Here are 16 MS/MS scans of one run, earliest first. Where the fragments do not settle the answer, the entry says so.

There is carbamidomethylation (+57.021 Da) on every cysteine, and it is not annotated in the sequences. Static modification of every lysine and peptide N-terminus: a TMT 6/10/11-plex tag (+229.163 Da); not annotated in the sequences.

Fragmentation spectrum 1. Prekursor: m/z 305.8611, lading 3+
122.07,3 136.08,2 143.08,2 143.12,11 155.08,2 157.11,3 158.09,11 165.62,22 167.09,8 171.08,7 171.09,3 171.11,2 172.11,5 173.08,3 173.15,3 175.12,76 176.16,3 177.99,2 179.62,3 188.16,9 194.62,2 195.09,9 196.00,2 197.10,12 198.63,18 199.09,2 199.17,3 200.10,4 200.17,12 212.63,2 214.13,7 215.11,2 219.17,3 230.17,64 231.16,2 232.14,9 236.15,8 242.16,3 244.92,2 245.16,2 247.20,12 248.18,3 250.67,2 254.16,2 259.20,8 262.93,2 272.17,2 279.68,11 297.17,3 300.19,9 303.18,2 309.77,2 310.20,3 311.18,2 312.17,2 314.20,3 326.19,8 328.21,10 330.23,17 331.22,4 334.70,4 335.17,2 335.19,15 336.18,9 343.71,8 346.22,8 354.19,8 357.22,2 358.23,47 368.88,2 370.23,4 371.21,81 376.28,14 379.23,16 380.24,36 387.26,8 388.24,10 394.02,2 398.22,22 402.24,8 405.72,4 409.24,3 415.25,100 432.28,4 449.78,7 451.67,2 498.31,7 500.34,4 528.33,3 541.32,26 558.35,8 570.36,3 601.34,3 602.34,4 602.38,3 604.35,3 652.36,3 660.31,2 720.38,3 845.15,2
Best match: GAGIRGR
Confidence: toss-up
Lower-ranked matches: -
Precursor neutral mass: 914.561 Da
Peak labels:
415.25  b3
371.21  y3-NH3
175.12  y1
230.17  tag ion
358.23  b2
541.32  y5-NH3
330.23  a2
279.68  y5 2+
143.12  int. GI-CO
158.09  y1-NH3
388.24  y3
232.14  y2
300.19  parent-NH3 3+
387.26  a3
259.20  a1
558.35  y5
214.13  y2-H2O
370.23  y3-H2O
500.34  a4
528.33  b4
157.11  y1-H2O
171.11  int. GI
215.11  y2-NH3
194.62  y3 2+

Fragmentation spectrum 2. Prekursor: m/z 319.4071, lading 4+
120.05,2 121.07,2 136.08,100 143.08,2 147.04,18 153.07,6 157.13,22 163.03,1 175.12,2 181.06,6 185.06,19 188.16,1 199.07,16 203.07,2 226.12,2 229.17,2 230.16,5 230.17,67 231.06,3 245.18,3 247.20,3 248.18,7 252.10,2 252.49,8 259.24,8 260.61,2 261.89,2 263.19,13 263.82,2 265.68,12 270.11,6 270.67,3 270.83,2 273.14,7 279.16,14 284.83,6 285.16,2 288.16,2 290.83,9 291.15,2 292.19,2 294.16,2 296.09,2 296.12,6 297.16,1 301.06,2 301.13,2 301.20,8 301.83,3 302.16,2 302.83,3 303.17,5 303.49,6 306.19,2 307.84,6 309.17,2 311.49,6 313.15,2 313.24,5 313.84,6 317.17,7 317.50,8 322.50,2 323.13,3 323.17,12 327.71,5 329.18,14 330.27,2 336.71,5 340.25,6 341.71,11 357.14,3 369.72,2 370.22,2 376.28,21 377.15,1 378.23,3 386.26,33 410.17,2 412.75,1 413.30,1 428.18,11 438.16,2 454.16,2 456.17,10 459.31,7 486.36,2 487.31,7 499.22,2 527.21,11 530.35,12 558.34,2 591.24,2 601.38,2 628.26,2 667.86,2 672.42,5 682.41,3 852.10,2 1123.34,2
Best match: not identified
Precursor neutral mass: 1273.599 Da

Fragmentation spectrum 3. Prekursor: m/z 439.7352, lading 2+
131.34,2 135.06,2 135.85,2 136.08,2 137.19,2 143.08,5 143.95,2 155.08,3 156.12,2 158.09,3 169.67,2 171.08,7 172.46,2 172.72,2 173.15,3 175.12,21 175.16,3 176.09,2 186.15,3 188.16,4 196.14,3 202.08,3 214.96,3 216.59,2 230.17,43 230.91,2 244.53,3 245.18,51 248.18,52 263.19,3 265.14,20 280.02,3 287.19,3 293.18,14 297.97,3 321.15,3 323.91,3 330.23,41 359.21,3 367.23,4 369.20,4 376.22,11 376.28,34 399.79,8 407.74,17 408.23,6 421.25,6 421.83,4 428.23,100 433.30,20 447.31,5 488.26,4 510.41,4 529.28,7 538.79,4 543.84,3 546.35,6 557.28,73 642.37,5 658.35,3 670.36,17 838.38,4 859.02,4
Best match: no confident match
Precursor neutral mass: 877.456 Da

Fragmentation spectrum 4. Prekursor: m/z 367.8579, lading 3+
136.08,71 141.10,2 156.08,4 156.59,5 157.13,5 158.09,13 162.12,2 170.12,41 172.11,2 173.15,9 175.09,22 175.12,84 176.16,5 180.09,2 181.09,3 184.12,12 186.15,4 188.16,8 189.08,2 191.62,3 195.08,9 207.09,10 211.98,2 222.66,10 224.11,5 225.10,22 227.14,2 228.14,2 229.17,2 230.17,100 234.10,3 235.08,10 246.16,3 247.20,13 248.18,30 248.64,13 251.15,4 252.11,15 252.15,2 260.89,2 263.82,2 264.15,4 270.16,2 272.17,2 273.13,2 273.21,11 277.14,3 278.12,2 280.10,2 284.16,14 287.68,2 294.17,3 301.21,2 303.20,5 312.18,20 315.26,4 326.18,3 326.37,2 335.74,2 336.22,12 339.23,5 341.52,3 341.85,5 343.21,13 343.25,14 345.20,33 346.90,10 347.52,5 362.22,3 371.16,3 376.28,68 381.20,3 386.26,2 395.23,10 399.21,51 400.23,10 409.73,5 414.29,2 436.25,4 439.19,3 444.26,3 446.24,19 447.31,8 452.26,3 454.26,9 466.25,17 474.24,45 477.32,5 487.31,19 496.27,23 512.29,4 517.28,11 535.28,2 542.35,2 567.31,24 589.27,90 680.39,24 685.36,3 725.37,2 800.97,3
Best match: none found
Precursor neutral mass: 1100.552 Da

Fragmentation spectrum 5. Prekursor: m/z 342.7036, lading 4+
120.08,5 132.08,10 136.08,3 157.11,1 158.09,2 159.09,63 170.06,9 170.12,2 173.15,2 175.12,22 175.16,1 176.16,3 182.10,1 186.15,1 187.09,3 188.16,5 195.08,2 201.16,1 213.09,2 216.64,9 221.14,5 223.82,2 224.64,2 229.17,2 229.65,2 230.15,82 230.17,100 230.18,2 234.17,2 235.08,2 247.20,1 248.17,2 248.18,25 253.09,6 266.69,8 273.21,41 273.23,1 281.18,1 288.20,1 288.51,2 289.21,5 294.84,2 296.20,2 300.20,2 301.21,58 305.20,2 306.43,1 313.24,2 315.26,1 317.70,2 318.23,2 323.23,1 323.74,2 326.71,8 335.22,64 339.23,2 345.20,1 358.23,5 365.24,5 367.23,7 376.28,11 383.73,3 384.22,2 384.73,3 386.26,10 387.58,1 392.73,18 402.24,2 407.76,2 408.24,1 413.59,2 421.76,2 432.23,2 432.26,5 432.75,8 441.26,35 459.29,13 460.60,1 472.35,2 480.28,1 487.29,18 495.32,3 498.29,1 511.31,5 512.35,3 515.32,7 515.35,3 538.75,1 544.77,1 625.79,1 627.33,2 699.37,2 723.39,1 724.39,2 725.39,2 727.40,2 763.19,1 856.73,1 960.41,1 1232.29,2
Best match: AWPDHKR
Confidence: very likely
Lower-ranked matches: -
PTMs: only the fixed ones
Explained intensity: 61%
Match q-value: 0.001
Precursor neutral mass: 1366.785 Da
Peak labels:
230.17  tag ion
335.22  y3 2+
159.09  Imm-W
301.21  b1
273.21  a1
441.26  y5 2+
175.12  y1
487.29  b2
392.73  y4 2+
459.29  a2
432.75  y5-NH3 2+
326.71  y3-NH3 2+
266.69  y2 2+
253.09  int. DH
432.26  y5-H2O 2+
495.32  int. HK
383.73  y4-H2O 2+
515.35  y2-NH3
158.09  y1-NH3
223.82  y3 3+
384.22  y4-NH3 2+
699.37  b4
213.09  int. PD
157.11  y1-H2O

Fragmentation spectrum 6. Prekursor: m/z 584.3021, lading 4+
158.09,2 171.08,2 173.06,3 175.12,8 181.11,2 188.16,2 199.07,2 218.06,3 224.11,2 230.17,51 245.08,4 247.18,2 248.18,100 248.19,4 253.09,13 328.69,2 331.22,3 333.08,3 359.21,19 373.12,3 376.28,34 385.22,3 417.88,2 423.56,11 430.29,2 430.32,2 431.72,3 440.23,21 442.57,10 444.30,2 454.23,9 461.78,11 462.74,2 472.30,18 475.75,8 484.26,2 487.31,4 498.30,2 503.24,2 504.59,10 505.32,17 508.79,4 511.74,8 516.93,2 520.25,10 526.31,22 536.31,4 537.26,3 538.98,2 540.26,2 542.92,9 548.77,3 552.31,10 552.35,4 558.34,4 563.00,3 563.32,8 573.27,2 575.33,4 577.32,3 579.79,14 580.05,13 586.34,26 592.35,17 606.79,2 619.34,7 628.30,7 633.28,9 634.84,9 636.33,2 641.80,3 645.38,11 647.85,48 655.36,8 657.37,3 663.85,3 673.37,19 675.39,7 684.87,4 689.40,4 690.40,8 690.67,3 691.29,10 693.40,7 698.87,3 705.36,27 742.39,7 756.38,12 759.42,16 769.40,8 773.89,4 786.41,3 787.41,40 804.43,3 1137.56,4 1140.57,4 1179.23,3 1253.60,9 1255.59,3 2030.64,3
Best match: no reliable match
Precursor neutral mass: 2333.179 Da

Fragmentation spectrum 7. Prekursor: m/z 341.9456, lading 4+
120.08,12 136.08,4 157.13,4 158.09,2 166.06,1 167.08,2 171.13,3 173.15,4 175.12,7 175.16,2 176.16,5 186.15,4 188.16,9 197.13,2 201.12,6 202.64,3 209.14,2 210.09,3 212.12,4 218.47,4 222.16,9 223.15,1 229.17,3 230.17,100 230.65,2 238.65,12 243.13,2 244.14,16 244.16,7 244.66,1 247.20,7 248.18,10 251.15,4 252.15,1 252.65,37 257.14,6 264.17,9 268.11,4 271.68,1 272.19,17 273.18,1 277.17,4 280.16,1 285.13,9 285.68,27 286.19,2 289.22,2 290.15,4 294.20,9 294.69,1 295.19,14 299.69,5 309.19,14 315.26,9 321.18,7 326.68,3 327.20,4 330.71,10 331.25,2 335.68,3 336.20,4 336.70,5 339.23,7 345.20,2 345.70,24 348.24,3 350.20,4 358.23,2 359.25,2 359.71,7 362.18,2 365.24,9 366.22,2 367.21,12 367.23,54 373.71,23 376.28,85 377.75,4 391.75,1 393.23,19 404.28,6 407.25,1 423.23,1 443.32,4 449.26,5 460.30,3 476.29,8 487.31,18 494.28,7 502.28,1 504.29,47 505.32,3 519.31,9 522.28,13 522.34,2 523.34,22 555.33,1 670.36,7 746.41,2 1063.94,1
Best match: HHLENEK
Confidence: likely
Lower-ranked matches: -
Precursor neutral mass: 1363.753 Da
Peak labels:
230.17  tag ion
376.28  y1
367.23  b1
504.29  b2
252.65  b2 2+
373.71  b4 2+
487.31  y2-H2O
309.19  b3 2+
476.29  a2
339.23  a1
505.32  y2
359.25  y1-NH3
746.41  b4

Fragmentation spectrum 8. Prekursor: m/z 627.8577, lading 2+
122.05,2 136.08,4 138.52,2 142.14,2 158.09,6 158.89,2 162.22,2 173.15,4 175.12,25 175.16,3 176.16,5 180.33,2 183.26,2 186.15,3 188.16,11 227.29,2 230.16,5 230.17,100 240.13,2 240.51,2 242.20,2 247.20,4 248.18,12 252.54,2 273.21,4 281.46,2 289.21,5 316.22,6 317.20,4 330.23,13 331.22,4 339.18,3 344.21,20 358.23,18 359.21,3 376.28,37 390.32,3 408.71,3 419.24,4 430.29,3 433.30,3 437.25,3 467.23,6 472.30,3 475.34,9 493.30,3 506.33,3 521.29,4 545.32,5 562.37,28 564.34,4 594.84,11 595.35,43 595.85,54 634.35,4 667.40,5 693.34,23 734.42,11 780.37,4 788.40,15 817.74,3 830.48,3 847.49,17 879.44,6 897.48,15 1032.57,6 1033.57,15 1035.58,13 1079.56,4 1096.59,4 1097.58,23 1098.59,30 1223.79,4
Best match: no peptide assigned
Precursor neutral mass: 1253.701 Da

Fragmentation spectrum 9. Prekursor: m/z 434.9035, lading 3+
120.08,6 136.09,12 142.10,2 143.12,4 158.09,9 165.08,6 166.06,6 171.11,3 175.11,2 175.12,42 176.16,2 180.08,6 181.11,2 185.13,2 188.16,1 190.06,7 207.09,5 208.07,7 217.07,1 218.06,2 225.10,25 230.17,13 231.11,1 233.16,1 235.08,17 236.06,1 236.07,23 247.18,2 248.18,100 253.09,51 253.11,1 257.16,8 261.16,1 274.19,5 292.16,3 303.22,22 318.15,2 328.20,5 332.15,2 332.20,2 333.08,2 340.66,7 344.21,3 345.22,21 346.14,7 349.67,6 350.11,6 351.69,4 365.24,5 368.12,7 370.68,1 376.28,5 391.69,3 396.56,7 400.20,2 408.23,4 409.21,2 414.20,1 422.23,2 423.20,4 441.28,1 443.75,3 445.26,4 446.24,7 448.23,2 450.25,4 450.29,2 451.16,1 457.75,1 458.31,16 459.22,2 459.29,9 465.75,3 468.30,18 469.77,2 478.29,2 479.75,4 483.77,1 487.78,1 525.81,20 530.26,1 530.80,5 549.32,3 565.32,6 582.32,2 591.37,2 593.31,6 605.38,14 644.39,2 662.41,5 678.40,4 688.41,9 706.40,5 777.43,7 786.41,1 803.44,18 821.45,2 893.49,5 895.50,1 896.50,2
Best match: DHDTFLAVR
Confidence: likely
Lower-ranked matches: -
Precursor neutral mass: 1301.689 Da
Peak labels:
175.12  y1
345.22  y3
803.44  y7-H2O
458.31  y4
605.38  y5
230.17  tag ion
158.09  y1-NH3
688.41  y6-H2O
257.16  y2-NH3
340.66  b4-H2O 2+
120.08  Imm-F
349.67  b4 2+
274.19  y2
328.20  y3-NH3
479.75  b6 2+
423.20  b5 2+
332.20  int. FLA
821.45  y7
414.20  b5-H2O 2+
441.28  y4-NH3

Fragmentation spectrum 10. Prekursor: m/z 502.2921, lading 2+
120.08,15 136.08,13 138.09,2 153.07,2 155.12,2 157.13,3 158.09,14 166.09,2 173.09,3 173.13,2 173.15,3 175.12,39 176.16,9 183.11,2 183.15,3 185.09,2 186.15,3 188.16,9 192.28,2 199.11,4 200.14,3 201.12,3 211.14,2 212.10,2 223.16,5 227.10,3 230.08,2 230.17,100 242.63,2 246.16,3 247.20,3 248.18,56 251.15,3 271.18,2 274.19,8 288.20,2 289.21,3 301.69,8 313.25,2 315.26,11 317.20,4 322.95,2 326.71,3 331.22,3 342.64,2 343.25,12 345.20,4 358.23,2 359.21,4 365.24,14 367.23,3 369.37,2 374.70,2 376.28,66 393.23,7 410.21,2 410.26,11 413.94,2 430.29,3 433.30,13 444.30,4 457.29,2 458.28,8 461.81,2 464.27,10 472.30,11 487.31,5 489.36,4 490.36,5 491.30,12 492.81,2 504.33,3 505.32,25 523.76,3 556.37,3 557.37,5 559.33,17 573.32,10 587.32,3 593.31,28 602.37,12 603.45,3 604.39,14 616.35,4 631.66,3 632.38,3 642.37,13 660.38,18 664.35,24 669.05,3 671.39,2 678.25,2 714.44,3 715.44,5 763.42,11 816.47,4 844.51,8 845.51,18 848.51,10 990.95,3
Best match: none found
Precursor neutral mass: 1002.570 Da

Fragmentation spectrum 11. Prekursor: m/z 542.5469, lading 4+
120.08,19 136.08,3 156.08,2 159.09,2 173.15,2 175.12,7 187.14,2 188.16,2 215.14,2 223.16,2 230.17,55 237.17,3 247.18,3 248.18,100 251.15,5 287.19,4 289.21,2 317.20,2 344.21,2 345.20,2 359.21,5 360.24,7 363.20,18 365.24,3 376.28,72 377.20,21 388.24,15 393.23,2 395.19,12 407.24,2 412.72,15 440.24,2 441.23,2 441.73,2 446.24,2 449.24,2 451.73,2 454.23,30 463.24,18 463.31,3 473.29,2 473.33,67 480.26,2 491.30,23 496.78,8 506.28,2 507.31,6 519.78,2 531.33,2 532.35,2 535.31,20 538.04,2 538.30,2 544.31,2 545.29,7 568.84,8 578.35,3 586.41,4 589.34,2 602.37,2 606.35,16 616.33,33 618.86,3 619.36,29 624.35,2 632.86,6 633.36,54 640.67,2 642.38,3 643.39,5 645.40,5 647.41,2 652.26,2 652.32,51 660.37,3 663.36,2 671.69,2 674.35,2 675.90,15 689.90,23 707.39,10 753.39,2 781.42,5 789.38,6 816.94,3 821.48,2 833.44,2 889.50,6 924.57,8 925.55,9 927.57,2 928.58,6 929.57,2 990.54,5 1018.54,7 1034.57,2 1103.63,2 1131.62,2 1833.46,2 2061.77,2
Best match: no confident match
Precursor neutral mass: 2166.158 Da

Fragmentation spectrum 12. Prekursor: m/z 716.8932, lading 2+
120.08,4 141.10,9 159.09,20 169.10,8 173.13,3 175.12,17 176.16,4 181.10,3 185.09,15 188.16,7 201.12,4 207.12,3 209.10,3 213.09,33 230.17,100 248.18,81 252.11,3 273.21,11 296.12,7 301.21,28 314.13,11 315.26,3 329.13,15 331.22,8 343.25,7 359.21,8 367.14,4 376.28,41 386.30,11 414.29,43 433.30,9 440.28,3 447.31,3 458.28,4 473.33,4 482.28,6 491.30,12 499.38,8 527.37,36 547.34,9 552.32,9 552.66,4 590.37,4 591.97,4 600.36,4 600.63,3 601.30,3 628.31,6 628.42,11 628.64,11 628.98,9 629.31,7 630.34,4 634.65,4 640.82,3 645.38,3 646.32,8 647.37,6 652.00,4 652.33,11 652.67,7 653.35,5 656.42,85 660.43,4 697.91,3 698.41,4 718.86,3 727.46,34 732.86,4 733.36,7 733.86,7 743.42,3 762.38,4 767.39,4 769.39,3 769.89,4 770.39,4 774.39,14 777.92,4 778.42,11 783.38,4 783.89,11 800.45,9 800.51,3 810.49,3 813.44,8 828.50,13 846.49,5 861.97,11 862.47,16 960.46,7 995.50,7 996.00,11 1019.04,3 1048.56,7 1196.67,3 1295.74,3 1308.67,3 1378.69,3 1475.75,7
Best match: unassigned
Precursor neutral mass: 1431.772 Da
Seems to contain ions of: ETGEAGWWRGELNGK (3+), giving y1 376.28, y2 433.30, y3 547.34, b4 646.32, y4 660.43, b6 774.39, b7 960.46

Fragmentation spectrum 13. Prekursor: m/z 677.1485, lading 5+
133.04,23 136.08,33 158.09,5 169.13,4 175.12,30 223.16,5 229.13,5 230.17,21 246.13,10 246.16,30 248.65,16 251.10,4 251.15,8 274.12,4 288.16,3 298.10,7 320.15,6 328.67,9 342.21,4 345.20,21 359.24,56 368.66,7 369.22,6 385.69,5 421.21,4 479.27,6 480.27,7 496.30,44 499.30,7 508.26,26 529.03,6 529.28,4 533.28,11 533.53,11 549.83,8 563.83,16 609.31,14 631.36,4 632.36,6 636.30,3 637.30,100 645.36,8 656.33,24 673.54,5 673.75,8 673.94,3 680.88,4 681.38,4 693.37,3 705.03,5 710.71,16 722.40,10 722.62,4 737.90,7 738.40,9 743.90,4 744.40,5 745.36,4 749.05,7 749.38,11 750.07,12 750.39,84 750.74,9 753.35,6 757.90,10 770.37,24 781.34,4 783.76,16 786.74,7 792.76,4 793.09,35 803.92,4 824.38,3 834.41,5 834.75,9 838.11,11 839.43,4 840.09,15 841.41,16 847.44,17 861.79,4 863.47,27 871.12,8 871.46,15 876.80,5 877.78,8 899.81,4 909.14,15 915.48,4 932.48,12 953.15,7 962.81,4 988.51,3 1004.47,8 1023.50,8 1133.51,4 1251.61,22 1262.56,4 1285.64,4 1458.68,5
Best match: unassigned
Precursor neutral mass: 3380.706 Da

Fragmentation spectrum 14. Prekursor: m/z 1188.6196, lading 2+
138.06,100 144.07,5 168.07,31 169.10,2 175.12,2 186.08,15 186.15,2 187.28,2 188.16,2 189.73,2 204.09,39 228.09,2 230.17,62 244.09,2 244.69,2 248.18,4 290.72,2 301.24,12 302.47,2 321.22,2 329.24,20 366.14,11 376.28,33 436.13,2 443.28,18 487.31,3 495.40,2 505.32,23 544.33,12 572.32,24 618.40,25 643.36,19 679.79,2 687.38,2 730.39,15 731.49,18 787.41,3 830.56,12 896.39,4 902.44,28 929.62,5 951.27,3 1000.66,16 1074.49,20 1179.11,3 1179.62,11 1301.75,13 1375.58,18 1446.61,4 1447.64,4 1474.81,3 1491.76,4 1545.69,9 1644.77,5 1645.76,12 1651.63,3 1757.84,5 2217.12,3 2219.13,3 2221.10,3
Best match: not identified
Precursor neutral mass: 2375.225 Da

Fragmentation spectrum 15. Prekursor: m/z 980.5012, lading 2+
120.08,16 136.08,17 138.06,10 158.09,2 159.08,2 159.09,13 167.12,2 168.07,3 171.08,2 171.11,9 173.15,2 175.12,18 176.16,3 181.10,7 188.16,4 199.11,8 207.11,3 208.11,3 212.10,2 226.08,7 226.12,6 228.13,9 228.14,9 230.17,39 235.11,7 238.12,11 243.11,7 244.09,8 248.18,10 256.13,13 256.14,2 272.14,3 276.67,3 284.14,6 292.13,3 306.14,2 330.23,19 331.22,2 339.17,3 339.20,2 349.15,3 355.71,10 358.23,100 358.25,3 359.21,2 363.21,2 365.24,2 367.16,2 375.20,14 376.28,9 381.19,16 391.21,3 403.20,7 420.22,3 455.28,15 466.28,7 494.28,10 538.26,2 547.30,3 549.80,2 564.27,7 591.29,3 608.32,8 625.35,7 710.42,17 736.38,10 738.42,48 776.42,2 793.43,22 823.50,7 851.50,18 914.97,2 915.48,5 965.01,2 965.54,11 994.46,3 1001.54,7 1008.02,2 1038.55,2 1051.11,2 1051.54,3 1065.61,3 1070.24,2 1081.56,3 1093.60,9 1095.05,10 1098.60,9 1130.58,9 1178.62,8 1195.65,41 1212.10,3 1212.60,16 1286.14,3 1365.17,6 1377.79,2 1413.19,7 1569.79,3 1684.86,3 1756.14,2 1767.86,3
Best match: no peptide assigned
Precursor neutral mass: 1958.988 Da

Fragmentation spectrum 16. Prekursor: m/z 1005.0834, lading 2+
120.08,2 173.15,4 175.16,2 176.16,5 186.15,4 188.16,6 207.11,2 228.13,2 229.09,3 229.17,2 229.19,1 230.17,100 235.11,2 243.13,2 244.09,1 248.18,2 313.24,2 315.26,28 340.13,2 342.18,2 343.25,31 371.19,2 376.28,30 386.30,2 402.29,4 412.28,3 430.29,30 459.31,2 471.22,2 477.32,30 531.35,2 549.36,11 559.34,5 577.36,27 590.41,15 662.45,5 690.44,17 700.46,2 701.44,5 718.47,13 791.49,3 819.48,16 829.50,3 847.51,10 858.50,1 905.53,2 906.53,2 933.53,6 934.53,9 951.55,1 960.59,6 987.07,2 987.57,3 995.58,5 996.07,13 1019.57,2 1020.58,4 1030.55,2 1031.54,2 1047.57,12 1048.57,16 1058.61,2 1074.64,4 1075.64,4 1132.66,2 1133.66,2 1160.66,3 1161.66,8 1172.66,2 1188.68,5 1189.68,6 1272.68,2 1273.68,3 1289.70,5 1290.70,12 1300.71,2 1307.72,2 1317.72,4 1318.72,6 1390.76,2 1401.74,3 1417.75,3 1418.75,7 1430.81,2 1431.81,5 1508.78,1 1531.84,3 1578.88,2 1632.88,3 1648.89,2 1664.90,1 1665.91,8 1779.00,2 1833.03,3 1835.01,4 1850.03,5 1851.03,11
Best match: not identified
Precursor neutral mass: 2008.152 Da

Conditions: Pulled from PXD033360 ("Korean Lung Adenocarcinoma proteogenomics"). Sample origin: Homo sapiens. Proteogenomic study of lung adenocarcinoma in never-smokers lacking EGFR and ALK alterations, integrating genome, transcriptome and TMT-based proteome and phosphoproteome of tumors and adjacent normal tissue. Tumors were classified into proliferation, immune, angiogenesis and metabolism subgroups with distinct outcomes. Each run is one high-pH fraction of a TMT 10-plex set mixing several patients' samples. Experimental condition: material: lung tissue; clinical group: never-smoker lung adenocarcinoma without EGFR or ALK alteration; extract: tryptic peptides, high-pH reversed-phase fraction, global proteome; fraction: 13. Protease for the digest: trypsin. How were the spectra acquired? On Q Exactive, using HCD.